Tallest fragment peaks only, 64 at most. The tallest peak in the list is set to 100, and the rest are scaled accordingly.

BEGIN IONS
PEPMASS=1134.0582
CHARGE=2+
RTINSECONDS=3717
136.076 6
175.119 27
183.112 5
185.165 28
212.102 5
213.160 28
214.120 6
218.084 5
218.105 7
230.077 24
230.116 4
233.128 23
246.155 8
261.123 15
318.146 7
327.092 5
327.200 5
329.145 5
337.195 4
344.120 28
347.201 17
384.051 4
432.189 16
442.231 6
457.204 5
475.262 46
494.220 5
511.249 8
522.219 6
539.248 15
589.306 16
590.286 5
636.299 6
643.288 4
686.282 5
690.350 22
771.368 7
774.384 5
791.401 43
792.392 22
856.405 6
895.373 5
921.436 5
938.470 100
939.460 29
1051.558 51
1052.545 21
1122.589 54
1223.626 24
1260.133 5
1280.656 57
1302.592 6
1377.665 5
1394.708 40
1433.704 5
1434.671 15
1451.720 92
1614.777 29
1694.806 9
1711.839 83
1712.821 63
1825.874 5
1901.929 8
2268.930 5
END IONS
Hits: {"IVNDNPYGNGTAIFTTNGATAR": "confident"}
Mods: none; Molecular formula: C97H151N29O34; Precursor mass error: +1.8 ppm; Matched intensity: 79%; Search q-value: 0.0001; Organism: Mus musculus
Peak identities: 938.47: y9, 1451.72: y15, 1711.84: y17, 1280.66: y13, 1122.59: y11, 1051.56: y10, 475.26: y5, 791.40: y8, 1394.71: y14, 1614.78: y16, 185.17: a2, 344.12: int NDN, 213.16: b2, 175.12: y1, 230.08: int ND, 1223.63: y12, 233.13: int PY-CO, 690.35: y7, 347.20: y3, 432.19: int NPYG, 589.31: y6, 539.25: b5-NH3, 261.12: int PY, 1694.81: y17-NH3, 246.16: y2, 318.15: int PYG, 442.23: b4, 136.08: Y immonium, 214.12: int VN, 636.30: b6-NH3, 327.20: b3, 329.15: int VND, 1377.67: y14-NH3, 1433.70: y15-H2O, 212.10: int NP, 774.38: y8-NH3, 1825.87: y18, 921.44: y9-NH3

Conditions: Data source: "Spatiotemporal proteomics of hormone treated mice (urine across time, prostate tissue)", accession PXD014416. Species of origin: Mus musculus. Sample conditions: material: prostate; treatment: untreated; time: 8 weeks. The proteins had been digested by trypsin. Acquisition: HCD on Q Exactive.